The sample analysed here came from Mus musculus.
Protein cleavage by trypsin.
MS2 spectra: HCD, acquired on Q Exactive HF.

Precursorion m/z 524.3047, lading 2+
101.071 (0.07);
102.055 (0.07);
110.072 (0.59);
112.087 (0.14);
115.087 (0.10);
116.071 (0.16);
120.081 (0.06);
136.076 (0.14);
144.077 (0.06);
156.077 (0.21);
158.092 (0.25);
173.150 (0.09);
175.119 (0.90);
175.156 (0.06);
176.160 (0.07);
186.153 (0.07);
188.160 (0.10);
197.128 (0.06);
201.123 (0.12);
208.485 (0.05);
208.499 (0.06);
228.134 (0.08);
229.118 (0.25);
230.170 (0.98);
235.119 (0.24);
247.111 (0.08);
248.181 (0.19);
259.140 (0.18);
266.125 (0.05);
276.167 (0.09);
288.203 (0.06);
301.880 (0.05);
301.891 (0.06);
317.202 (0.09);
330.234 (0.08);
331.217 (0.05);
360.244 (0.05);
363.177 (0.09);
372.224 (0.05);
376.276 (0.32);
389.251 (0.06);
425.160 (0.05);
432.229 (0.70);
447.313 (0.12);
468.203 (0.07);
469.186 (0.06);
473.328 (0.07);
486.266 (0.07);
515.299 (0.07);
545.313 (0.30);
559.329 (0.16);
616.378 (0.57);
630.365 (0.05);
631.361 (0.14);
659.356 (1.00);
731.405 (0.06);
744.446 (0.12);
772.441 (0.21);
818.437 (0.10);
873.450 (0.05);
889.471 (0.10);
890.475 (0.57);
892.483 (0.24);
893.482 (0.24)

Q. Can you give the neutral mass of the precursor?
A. By the relation M = (m/z − 1.00728) × 2, M is 1046.595 Da.

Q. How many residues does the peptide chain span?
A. Its length is 7 residues.

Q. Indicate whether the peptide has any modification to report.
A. Yes, report a TMT 6/10/11-plex tag on the N-terminus.

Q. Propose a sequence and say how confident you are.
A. [+229.1629]-SDLNLTR
Posterior probability: 99%

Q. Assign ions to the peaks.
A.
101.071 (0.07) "?";
102.055 (0.07) "?";
110.072 (0.59) "?";
112.087 (0.14) "immonium R-NH3";
115.087 (0.10) "?";
116.071 (0.16) "?";
120.081 (0.06) "?";
136.076 (0.14) "?";
144.077 (0.06) "?";
156.077 (0.21) "?";
158.092 (0.25) "y(1)-NH3";
173.150 (0.09) "?";
175.119 (0.90) "y(1)";
175.156 (0.06) "?";
176.160 (0.07) "?";
186.153 (0.07) "?";
188.160 (0.10) "?";
197.128 (0.06) "?";
201.123 (0.12) "?";
208.485 (0.05) "?";
208.499 (0.06) "?";
228.134 (0.08) "?";
229.118 (0.25) "?";
230.170 (0.98) "cleaved tag";
235.119 (0.24) "?";
247.111 (0.08) "?";
248.181 (0.19) "?";
259.140 (0.18) "y(2)-NH3";
266.125 (0.05) "?";
276.167 (0.09) "y(2)";
288.203 (0.06) "?";
301.880 (0.05) "?";
301.891 (0.06) "?";
317.202 (0.09) "b(1)";
330.234 (0.08) "?";
331.217 (0.05) "?";
360.244 (0.05) "?";
363.177 (0.09) "?";
372.224 (0.05) "y(3)-NH3";
376.276 (0.32) "?";
389.251 (0.06) "y(3)";
425.160 (0.05) "?";
432.229 (0.70) "b(2)";
447.313 (0.12) "?";
468.203 (0.07) "?";
469.186 (0.06) "?";
473.328 (0.07) "?";
486.266 (0.07) "y(4)-NH3";
515.299 (0.07) "p-H2O^2+";
545.313 (0.30) "b(3)";
559.329 (0.16) "?";
616.378 (0.57) "y(5)";
630.365 (0.05) "?";
631.361 (0.14) "a(4)";
659.356 (1.00) "b(4)";
731.405 (0.06) "y(6)";
744.446 (0.12) "a(5)";
772.441 (0.21) "b(5)";
818.437 (0.10) "?";
873.450 (0.05) "?";
889.471 (0.10) "?";
890.475 (0.57) "?";
892.483 (0.24) "?";
893.482 (0.24) "?"

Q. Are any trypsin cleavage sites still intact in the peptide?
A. It has none.

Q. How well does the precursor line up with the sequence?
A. theoretical_mz=524.3034; error=+2.4 ppm.